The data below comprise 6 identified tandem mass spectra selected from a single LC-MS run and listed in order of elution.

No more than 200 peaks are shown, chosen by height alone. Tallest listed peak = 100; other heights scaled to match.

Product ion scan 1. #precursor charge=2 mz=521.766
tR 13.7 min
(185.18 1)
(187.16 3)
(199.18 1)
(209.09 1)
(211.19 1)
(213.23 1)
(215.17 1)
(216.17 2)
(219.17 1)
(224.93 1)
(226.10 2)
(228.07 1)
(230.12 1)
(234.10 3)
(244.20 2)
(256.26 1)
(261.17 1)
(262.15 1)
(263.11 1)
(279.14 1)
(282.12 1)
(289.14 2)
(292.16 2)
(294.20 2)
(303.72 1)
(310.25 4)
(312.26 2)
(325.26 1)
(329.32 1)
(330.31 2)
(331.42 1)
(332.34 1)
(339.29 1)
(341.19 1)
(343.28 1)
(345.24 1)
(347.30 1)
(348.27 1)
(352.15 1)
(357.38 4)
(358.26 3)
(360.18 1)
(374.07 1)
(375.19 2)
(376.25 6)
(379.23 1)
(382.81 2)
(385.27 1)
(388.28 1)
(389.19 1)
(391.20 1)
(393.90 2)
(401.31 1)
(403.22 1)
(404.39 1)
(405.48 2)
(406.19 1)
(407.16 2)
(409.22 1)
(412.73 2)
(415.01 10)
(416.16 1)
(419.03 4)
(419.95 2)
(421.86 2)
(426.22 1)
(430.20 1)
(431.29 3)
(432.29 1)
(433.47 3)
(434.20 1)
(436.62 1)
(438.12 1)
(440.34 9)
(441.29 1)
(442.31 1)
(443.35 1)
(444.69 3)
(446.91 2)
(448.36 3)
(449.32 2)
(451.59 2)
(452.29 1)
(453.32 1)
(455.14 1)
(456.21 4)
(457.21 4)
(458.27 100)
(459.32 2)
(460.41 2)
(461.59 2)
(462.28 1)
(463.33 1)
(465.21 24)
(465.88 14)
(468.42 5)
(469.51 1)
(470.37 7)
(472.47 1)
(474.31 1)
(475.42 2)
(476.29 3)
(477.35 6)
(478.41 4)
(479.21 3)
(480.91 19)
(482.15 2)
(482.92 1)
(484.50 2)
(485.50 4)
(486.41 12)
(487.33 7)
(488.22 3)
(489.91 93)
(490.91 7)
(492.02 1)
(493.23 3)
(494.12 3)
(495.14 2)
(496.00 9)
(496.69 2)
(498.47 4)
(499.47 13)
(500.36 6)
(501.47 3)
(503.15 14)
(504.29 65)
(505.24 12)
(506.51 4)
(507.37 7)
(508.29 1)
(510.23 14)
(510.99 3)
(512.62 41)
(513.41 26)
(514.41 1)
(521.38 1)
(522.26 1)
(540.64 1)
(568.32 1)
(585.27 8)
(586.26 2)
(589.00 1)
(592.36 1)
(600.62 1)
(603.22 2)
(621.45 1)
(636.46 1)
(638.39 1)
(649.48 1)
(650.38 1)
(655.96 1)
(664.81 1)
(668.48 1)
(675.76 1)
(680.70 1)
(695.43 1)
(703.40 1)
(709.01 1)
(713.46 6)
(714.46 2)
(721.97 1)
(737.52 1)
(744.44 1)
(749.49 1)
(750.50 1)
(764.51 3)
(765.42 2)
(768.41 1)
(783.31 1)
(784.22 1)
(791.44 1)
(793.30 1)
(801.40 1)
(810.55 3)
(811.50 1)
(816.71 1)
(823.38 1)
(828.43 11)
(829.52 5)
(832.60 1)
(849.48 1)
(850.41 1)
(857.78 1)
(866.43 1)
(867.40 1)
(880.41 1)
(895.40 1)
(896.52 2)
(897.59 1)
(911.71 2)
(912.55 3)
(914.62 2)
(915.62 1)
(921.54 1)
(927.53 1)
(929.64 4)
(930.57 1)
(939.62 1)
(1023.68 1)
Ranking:
1. ITDKYQM(ox)K | 0.99
Elemental formula: C45H75N11O15S; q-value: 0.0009
Fragment ions:
y2	294.20
y4	585.27
y5	713.46
y6	828.43
y6^2	415.01
y7^2	465.21
b3	330.31
b4	458.27
b7	896.52
b3-H2O	312.26
b4-H2O	440.34
a2	187.16
p-H2O^2	512.62
b4-H2O M+1	441.29
b4 M+1	459.32
y4 M+1	586.26
y5 M+1	714.46
y6 M+1	829.52
b7 M+1	897.59

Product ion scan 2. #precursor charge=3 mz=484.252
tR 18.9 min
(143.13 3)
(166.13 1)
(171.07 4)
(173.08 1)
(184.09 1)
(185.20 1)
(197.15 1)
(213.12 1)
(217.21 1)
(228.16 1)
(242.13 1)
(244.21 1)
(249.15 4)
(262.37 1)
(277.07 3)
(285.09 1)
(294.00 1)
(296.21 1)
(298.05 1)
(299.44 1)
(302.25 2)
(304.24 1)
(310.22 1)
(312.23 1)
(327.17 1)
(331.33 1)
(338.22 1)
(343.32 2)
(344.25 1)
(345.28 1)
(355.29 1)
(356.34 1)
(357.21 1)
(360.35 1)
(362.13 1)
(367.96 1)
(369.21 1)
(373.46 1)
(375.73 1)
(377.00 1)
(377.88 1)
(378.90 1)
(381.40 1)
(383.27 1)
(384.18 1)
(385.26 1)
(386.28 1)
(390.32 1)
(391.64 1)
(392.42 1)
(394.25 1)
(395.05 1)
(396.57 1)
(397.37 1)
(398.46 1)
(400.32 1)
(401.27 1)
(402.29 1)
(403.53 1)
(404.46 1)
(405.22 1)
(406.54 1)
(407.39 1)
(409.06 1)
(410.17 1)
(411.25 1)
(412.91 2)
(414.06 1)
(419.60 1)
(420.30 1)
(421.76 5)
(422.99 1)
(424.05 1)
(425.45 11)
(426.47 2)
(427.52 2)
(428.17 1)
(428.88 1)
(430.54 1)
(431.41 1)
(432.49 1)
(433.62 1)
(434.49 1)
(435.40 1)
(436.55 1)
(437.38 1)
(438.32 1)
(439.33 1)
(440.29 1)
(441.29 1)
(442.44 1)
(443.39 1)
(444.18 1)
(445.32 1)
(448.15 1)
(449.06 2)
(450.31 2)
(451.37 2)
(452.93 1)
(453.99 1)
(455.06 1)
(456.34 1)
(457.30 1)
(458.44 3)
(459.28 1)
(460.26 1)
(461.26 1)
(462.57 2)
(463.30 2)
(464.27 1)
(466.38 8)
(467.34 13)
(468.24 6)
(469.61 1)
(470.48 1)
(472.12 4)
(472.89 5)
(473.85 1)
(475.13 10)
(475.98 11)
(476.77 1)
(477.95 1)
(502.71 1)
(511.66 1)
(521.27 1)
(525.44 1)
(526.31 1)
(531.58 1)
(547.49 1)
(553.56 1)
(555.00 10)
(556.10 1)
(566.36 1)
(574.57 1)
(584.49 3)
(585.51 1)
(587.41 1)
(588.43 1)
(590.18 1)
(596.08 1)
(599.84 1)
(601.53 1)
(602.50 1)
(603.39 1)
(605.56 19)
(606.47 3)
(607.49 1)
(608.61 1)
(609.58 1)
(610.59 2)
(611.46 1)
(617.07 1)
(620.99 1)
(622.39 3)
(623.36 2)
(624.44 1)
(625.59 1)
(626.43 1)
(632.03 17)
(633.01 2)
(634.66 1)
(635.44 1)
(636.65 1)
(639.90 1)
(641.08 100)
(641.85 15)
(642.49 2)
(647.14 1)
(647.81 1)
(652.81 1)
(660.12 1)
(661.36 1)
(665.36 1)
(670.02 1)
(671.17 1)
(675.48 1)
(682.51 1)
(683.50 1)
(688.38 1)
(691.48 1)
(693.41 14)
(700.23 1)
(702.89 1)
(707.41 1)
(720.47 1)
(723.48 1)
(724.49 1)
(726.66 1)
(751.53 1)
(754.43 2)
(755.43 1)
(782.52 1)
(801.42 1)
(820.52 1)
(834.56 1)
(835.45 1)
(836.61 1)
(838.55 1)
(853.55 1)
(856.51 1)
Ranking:
1. GIATGSDVKESSTAK | 0.90
Elemental formula: C59H103N17O25; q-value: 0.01
Fragment ions:
y6	622.39
y8^2	425.45
y11^2	555.00
y12^2	605.56
y13^2	641.08
b2	171.07
y5-H2O	475.13
y13-H2O^2	632.03
a2	143.13

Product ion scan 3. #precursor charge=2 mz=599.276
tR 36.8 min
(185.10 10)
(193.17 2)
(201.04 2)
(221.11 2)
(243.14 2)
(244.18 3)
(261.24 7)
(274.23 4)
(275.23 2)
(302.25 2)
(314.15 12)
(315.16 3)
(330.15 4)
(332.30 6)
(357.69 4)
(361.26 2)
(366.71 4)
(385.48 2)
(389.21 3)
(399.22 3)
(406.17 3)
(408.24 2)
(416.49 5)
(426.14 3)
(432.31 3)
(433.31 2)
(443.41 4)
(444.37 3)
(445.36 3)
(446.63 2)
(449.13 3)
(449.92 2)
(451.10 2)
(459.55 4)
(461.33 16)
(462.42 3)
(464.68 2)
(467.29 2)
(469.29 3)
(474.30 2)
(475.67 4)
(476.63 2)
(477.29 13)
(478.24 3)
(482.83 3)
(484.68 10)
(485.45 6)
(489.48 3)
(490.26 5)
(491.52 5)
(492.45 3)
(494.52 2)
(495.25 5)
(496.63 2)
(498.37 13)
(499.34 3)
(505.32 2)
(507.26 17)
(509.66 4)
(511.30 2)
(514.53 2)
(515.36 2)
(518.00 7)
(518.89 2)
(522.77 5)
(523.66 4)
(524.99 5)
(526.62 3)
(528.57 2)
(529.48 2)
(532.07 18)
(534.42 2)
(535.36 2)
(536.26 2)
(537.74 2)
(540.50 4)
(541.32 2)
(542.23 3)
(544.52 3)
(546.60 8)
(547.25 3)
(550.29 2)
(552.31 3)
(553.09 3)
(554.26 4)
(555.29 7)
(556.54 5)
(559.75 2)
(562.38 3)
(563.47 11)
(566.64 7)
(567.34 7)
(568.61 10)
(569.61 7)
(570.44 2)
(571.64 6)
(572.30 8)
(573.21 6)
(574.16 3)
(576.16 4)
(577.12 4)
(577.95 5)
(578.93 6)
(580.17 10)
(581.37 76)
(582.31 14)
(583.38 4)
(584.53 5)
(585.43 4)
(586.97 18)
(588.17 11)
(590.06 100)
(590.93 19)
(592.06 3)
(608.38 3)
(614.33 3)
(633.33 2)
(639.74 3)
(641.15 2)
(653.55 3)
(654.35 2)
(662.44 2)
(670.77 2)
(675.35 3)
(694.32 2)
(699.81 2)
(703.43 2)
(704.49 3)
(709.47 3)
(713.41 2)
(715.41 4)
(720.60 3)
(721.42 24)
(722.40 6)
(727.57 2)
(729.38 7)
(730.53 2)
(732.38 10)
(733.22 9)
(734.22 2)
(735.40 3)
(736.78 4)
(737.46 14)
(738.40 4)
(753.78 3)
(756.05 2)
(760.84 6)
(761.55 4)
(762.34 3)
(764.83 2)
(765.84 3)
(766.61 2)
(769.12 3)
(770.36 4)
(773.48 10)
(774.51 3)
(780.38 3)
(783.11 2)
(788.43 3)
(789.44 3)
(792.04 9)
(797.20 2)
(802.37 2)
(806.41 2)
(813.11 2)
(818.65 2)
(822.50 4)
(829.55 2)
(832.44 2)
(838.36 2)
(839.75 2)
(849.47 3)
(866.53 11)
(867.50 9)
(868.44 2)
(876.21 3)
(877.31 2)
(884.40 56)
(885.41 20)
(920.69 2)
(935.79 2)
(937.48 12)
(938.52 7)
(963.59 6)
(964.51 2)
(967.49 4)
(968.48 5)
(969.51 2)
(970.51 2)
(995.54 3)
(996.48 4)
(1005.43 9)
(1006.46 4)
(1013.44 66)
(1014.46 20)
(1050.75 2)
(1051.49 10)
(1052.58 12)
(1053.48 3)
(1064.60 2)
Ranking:
1. AIEYMEEANK | 0.99
Elemental formula: C51H80N12O19S; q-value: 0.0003
Fragment ions:
y2	261.24
y3	332.30
y4	461.33
y6	721.42
y7	884.40
y8	1013.44
y8^2	507.26
b2	185.10
b3	314.15
b4	477.29
b5	608.38
b6	737.46
b7	866.53
b8	937.48
b9	1051.49
y4 M+1	462.42
b4 M+1	478.24
y6 M+1	722.40
b6 M+1	738.40
y7 M+1	885.41
b8 M+1	938.52
y8 M+1	1014.46

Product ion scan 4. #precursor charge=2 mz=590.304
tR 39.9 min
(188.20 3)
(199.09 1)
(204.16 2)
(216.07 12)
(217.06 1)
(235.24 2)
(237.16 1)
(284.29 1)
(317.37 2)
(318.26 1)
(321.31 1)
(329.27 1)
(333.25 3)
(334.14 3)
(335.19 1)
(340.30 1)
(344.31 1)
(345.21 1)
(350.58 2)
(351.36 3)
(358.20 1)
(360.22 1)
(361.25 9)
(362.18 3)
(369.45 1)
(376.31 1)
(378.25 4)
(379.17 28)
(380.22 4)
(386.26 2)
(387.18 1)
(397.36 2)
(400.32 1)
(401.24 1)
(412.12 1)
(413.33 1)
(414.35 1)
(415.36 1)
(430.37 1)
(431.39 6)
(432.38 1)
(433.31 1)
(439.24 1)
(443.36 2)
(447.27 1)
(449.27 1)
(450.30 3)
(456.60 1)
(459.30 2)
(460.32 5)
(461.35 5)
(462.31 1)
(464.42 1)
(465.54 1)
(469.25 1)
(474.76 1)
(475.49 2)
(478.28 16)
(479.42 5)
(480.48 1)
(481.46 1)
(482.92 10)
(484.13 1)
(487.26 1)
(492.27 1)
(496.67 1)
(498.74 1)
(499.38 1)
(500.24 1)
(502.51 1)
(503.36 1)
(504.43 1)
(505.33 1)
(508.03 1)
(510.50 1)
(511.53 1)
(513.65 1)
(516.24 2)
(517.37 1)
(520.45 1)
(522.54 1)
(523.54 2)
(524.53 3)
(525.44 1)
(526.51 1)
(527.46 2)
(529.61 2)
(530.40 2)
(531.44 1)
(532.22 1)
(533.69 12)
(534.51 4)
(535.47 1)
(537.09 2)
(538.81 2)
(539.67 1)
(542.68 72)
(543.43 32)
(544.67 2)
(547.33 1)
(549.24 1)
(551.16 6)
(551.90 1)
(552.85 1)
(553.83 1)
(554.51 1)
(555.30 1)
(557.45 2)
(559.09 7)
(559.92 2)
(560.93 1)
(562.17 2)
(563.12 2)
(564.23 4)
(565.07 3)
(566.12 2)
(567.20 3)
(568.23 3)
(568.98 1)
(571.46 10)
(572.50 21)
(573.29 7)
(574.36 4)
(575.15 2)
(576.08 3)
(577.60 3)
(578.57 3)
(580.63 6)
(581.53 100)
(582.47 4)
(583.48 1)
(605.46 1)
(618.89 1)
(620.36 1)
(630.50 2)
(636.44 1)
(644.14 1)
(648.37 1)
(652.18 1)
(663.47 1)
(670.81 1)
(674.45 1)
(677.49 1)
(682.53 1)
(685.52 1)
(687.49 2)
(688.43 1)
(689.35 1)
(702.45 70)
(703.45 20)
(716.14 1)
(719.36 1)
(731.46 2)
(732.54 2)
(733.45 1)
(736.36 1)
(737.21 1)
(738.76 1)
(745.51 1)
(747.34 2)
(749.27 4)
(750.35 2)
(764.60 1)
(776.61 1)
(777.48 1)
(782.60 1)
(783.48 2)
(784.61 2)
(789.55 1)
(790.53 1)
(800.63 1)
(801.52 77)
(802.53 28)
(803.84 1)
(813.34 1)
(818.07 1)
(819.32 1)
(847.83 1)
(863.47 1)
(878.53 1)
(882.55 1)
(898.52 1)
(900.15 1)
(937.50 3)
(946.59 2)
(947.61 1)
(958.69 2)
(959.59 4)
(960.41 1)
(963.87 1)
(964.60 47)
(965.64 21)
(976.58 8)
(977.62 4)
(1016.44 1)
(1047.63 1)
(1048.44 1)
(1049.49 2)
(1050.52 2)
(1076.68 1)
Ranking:
1. NTYVNGVDIGK | 0.99
Elemental formula: C51H82N14O18; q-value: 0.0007
Fragment ions:
y2	204.16
y7	702.45
y8	801.52
y9	964.60
y9^2	482.92
y10^2	533.69
b2	216.07
b3	379.17
b4	478.28
b9	976.58
y6-NH3	571.46
b3-H2O	361.25
b4-H2O	460.32
b9-NH3	959.59
a2	188.20
a3	351.36
a4	450.30
p-H2O^2	581.53
b3 M+1	380.22
b4 M+1	479.42
y7 M+1	703.45
y8 M+1	802.53
b9-NH3 M+1	960.41
y9 M+1	965.64
b9 M+1	977.62

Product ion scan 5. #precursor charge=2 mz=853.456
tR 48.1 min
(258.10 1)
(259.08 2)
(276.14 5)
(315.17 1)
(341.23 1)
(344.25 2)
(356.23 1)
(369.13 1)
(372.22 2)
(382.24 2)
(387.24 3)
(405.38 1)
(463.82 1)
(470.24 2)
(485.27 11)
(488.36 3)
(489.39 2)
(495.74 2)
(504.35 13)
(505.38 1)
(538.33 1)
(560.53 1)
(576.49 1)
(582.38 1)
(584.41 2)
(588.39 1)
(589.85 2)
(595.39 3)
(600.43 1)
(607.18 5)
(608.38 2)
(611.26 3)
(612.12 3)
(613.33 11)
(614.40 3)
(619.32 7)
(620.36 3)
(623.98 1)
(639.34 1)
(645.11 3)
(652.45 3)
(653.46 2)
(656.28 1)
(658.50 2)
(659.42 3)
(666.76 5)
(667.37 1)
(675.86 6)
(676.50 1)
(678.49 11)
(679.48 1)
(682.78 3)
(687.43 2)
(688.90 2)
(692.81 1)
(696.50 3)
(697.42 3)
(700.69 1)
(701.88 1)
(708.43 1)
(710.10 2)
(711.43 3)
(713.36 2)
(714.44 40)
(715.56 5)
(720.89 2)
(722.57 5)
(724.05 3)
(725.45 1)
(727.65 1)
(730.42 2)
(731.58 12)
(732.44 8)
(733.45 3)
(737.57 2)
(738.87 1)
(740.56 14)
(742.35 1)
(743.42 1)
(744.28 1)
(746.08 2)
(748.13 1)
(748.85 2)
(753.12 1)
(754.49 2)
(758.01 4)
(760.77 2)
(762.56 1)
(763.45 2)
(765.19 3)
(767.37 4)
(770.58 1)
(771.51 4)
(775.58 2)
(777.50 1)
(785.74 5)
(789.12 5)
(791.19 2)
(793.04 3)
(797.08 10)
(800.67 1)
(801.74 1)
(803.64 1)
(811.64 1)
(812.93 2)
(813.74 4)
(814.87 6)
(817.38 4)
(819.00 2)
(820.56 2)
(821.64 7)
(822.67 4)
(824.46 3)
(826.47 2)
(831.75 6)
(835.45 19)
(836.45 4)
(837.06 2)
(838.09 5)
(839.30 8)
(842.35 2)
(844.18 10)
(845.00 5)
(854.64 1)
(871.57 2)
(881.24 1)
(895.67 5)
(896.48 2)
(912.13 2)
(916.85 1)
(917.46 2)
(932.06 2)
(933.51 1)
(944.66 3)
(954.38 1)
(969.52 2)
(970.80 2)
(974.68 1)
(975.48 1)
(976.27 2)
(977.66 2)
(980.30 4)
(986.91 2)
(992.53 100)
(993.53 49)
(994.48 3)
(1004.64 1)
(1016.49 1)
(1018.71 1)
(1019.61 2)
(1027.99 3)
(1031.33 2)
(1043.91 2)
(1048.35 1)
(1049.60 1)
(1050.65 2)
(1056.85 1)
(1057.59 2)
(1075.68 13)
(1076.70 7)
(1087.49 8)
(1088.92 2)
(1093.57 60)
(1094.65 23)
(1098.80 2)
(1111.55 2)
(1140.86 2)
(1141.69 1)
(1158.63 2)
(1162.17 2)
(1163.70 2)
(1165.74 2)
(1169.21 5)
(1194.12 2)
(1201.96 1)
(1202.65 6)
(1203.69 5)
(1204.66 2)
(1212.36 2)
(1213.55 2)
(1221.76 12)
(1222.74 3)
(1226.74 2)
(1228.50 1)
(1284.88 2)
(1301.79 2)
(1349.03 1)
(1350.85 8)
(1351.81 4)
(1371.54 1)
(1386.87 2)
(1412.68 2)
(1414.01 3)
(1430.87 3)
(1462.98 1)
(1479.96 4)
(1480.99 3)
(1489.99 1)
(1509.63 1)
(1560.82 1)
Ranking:
1. IIEEKTPYIDVETR | 0.99
Elemental formula: C76H124N18O26; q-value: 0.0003
Fragment ions:
y2	276.14
y4	504.35
y5	619.32
y6	732.44
y8	992.53
y9	1093.57
y10	1221.76
y12^2	740.56
y13^2	797.08
b4	485.27
b5	613.33
b6	714.44
b10	1202.65
b12	1430.87
y3-H2O	387.24
y9-H2O	1075.68
y12-H2O^2	731.58
b5-H2O	595.39
b6-H2O	696.50
b6-NH3	697.42
p-H2O^2	844.18
y4 M+1	505.38
b5 M+1	614.40
y5 M+1	620.36
b6 M+1	715.56
y6 M+1	733.45
y8 M+1	993.53
y9-H2O M+1	1076.70
y9 M+1	1094.65
y10 M+1	1222.74

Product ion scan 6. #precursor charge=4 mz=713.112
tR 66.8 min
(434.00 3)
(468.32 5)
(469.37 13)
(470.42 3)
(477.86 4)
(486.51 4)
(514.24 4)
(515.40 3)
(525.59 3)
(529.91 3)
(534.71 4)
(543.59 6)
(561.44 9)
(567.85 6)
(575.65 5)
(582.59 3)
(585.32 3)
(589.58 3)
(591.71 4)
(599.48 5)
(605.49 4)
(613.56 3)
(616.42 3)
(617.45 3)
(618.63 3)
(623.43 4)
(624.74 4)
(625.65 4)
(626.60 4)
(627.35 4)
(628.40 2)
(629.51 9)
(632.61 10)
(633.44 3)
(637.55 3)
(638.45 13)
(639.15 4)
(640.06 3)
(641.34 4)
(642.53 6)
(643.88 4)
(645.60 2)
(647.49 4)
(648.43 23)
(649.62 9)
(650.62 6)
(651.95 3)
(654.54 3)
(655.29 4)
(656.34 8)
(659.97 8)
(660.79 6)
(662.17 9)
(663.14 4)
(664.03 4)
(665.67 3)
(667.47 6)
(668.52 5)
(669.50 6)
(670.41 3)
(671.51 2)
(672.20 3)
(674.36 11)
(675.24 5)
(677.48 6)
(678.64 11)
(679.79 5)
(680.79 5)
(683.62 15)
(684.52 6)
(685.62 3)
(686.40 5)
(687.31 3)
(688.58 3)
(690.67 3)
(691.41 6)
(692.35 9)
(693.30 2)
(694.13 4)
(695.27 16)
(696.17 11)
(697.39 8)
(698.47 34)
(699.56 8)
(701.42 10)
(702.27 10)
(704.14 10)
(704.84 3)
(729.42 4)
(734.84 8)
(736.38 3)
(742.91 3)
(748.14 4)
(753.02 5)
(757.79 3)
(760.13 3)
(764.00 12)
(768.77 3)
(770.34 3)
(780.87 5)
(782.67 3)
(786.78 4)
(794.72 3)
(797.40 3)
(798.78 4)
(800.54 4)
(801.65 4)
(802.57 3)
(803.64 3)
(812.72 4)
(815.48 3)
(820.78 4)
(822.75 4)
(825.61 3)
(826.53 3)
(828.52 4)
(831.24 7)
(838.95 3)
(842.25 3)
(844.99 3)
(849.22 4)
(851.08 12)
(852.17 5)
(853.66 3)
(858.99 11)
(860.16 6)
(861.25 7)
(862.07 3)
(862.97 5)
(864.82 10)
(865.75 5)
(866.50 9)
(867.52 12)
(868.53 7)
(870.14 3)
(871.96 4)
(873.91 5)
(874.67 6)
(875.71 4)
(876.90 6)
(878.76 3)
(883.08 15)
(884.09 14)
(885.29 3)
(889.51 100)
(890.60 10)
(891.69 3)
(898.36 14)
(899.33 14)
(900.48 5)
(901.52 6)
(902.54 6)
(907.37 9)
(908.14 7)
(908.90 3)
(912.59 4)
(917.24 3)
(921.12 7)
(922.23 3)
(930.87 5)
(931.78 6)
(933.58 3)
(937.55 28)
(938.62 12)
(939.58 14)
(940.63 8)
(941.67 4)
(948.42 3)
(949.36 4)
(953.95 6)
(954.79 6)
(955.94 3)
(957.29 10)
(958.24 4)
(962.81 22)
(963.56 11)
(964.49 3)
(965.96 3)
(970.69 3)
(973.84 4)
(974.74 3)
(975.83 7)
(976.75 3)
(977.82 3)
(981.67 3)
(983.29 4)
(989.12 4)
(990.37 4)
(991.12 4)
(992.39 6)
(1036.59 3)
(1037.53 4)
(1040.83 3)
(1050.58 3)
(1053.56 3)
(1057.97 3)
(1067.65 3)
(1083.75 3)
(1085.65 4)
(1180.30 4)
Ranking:
1. ALSSSDPINSLPKDQM(ox)LVAM(ox)ASSVVEK | 0.99
Elemental formula: C120H205N31O44S2; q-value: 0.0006
Fragment ions:
y6	648.43
y8	866.50
y9	937.55
y9^2	469.37
y16^2	883.08
y17^2	939.58
y25^3	889.51
b16^2	851.08
b17^2	907.37
b18^2	957.29
y7-H2O	701.42
b9-H2O	867.52
y5 or b6	561.44
y6 M+1	649.62
b9-H2O M+1	868.53
y9 M+1	938.62

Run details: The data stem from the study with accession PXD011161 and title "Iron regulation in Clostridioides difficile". The sample is from Clostridioides difficile 050-P50-2011. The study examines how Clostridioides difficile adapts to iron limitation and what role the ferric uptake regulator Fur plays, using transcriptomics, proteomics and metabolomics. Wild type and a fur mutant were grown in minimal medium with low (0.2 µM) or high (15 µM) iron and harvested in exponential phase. The sample: material: cells (cytoplasmic proteome); genotype: wild type; treatment: low iron; dose: 0.2 µM iron; time: exponential growth phase; medium: Clostridium difficile minimal medium (CDMM). Proteolytic enzyme: trypsin. Which instrument and fragmentation? LTQ Orbitrap Elite and CID. The fragment scans are low resolution (about ±0.5 m/z).